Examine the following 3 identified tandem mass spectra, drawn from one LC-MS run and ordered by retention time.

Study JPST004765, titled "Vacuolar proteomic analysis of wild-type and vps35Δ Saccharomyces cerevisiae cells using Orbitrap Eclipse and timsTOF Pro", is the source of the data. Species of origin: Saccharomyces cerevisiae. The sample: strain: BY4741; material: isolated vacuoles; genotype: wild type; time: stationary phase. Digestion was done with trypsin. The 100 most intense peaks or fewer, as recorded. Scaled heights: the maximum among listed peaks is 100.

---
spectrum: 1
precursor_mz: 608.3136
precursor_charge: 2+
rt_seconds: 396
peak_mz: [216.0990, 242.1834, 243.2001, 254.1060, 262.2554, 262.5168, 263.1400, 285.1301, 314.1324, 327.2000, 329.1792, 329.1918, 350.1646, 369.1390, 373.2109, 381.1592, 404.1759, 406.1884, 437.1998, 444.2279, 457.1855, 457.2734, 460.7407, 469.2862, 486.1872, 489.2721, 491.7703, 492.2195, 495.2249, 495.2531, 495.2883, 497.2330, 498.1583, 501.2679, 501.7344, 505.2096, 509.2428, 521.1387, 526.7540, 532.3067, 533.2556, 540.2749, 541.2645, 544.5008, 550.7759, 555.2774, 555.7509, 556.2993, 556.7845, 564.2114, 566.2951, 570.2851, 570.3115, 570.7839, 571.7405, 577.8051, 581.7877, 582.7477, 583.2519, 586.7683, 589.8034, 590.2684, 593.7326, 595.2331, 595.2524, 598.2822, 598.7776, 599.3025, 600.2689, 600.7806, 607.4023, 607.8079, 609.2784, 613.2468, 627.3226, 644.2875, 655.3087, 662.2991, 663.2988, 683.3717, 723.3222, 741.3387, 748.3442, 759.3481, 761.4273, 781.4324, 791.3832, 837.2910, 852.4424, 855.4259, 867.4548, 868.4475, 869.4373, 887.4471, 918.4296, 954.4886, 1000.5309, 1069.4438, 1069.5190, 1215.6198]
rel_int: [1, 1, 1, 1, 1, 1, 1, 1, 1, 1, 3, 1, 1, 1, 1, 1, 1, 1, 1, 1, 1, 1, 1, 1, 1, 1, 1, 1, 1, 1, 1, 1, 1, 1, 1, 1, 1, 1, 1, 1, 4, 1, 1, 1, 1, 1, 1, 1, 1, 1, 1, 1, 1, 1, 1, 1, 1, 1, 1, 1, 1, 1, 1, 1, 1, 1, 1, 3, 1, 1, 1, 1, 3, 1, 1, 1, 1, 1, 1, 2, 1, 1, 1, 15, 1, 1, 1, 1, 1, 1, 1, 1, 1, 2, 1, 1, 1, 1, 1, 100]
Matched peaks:
| m/z | ion |
|---|---|
| 533.26 | y5 |
| 662.30 | y6 |
| 759.35 | y7 |
| 887.45 | y8 |
| 444.23 | y8++ |
| 1000.53 | y9 |
| 216.10 | b2 |
| 329.18 | b3 |
| 457.27 | b4 |
| 683.37 | b6 |
| 867.45 | b8 |
| 954.49 | b9 |
| 1069.52 | b10 |
| 644.29 | y6-H2O |
| 741.34 | y7-H2O |
| 869.44 | y8-H2O |
| 599.30 | precursor-H2O++ |
| 1215.62 | precursor |
| 314.13 | EPS internal |
| 613.25 | PEPSSD internal |
First choice: SQLKPEPSSDK, high, 90%

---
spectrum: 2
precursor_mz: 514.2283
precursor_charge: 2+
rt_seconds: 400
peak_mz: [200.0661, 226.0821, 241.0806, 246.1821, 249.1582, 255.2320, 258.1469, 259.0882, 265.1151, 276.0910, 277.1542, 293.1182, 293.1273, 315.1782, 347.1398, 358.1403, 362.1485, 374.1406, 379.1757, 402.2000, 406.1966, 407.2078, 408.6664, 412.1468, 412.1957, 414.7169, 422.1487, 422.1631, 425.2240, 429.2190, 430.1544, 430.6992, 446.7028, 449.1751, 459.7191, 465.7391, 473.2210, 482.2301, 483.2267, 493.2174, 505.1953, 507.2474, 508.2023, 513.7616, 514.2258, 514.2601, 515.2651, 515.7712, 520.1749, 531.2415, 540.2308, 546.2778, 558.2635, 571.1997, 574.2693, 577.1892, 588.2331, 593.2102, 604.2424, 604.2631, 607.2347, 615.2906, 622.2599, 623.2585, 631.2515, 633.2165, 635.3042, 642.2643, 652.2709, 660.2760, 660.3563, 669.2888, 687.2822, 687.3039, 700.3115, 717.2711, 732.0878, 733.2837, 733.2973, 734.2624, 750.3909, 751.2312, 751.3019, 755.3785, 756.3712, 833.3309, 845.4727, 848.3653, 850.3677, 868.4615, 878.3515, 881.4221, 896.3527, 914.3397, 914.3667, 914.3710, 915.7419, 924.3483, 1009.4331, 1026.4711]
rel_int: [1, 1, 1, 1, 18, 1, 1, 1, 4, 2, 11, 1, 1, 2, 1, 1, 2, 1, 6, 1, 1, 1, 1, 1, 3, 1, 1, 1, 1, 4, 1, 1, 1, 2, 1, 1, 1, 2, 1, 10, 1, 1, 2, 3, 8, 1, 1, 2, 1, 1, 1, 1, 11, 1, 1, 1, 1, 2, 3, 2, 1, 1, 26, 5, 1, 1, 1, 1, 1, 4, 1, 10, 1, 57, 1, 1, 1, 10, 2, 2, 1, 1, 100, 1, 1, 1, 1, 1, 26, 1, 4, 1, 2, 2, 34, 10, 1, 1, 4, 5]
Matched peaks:
| m/z | ion |
|---|---|
| 379.18 | y3 |
| 493.22 | y4 |
| 622.26 | y5 |
| 751.30 | y6 |
| 914.37 | y7 |
| 277.15 | b2 |
| 406.20 | b3 |
| 315.18 | y3-CH4SO |
| 362.15 | y3-NH3 |
| 429.22 | y4-CH4SO |
| 558.26 | y5-CH4SO |
| 687.30 | y6-CH4SO |
| 733.30 | y6-H2O |
| 850.37 | y7-CH4SO |
| 896.35 | y7-H2O |
| 449.18 | y7-NH3++ |
| 249.16 | a2 |
| 482.23 | precursor-CH4SO++ |
| 514.23 | precursor++ |
| 430.15 | EENG internal |
| 623.26 | y5 13C |
First choice: IYEENGM(+15.99)R, very high, 99%

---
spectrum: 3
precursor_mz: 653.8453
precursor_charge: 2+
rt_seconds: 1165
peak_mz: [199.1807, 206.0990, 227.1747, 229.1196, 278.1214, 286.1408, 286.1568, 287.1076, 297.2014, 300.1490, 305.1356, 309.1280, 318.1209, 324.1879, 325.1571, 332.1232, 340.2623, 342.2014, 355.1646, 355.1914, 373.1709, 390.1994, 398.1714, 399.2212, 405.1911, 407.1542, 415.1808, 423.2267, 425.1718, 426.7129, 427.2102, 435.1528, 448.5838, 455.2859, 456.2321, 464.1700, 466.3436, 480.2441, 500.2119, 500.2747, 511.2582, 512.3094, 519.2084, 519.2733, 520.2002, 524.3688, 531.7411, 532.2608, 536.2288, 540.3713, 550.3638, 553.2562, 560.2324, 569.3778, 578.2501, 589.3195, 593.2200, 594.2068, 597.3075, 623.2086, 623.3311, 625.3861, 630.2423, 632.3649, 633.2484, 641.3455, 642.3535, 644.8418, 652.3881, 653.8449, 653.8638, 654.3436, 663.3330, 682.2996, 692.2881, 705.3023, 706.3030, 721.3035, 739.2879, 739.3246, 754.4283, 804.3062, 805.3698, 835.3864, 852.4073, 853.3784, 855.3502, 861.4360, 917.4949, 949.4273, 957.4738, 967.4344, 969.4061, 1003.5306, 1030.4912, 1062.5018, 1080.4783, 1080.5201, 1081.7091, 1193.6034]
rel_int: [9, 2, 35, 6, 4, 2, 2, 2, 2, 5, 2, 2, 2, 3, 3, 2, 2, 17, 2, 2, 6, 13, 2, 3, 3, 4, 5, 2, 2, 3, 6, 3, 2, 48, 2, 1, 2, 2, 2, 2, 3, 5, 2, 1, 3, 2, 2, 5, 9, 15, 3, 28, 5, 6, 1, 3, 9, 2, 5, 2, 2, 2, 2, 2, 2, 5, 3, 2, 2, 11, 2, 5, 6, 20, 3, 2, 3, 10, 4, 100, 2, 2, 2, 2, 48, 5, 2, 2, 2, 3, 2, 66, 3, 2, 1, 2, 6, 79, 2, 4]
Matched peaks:
| m/z | ion |
|---|---|
| 390.20 | y3 |
| 553.26 | y4 |
| 682.30 | y5 |
| 739.32 | y6 |
| 852.41 | y7 |
| 426.71 | y7++ |
| 967.43 | y8 |
| 1080.52 | y9 |
| 1193.60 | y10 |
| 597.31 | y10++ |
| 227.17 | b2 |
| 340.26 | b3 |
| 455.29 | b4 |
| 625.39 | b6 |
| 754.43 | b7 |
| 917.49 | b8 |
| 373.17 | y3-NH3 |
| 536.23 | y4-NH3 |
| 721.30 | y6-H2O |
| 835.39 | y7-NH3 |
| 949.43 | y8-H2O |
| 1062.50 | y9-H2O |
| 550.36 | b5-H2O |
| 199.18 | a2 |
| 644.84 | precursor-H2O++ |
| 653.84 | precursor++ |
| 229.12 | ID internal |
| 286.14 | DLG internal |
| 342.20 | LID internal |
| 399.22 | IDLG internal |
| 407.15 | EYN internal |
| 415.18 | DLGE internal |
| 654.34 | precursor++ 13C |
First choice: LLIDLGEYNEK, very high, 99%